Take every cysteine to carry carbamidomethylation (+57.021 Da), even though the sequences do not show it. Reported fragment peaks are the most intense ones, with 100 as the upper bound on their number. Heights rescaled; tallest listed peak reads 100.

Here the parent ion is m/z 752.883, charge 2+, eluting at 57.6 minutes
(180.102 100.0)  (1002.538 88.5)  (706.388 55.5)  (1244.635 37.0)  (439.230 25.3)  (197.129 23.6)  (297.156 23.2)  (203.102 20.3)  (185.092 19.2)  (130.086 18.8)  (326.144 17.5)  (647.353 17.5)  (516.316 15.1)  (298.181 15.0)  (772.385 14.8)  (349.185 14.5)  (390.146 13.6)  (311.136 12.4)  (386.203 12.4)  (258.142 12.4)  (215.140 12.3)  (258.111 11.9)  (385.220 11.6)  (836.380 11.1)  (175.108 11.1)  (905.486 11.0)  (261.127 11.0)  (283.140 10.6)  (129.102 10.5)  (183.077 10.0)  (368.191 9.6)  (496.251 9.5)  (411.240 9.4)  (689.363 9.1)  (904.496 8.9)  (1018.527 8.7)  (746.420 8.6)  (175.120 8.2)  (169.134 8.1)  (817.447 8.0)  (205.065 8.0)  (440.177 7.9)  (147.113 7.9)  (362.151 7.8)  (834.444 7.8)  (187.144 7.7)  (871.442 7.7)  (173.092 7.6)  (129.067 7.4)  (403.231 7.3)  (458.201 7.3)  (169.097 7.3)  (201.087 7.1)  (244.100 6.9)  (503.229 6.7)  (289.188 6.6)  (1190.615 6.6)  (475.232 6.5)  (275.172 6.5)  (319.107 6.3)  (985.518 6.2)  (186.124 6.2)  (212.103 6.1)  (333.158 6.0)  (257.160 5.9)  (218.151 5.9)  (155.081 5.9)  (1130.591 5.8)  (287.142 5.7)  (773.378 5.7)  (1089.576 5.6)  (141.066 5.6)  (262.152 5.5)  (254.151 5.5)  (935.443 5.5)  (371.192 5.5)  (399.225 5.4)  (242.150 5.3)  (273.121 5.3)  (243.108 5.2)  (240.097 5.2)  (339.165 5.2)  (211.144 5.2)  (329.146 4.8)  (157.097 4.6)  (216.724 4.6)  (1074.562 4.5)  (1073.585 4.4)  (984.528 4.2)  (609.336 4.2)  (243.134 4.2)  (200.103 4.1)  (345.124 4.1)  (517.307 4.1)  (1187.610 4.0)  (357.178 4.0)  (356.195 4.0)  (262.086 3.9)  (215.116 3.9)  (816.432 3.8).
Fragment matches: {"y1": 175.120, "y2": 262.152, "y3": 349.185, "y4": 496.251, "y5": 609.336, "y6": 706.388, "y7": 834.444, "y8": 905.486, "y9": 1002.538, "y10": 1073.585, "y11": 1130.591, "y12": 1187.610, "y13": 1244.635, "b2": 261.127, "b6": 503.229, "y6-NH3": 689.363, "y7-H2O": 816.432, "y9-H2O": 984.528, "y9-NH3": 985.518, "b2-CH4SO": 197.129, "b3-CH4SO": 254.151, "b5-CH4SO": 368.191, "b6-CH4SO": 439.230, "a6": 475.232, "int. GGGA": 243.108, "int. M(ox)GG": 262.086, "int. GGAP": 283.140, "int. PAQ": 297.156, "int. M(ox)GGG": 319.107}
Putative IDs:
1) LM(ox)GGGAPAQPLFSSR, 0.99
Elemental formula: C65H105N19O20S
Monoisotopic mass: 1503.7504 Da
Bonds covered: 13 of 14
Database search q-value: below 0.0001
Protein match: Lipoprotein (PMI2350, B4EW38)
Observed mass: 1503.751 Da
Stretches of unproven order: L1-M2
Probable second peptide in the scan: TTITANSAVMLQQK, 2+, precursor 753.40. Ions: y1 147.113, b2 203.102, y2 275.172, y3 403.231, y4 516.316, y5 647.353, y6 746.420, y8 904.496, y10 1089.576, y11 1190.615

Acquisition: The study's record names Candida albicans and Proteus mirabilis HI4320. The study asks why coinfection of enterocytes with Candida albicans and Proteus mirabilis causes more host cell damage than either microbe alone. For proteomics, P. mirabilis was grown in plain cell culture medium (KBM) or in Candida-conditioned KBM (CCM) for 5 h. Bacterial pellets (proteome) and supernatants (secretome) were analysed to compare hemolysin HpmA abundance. Conditions of this sample: strain: HI4320; medium: KBM cell culture medium; treatment: none (unconditioned medium); time: 5 h. Proteins were proteolysed with trypsin. MS instrument: Q Exactive HF.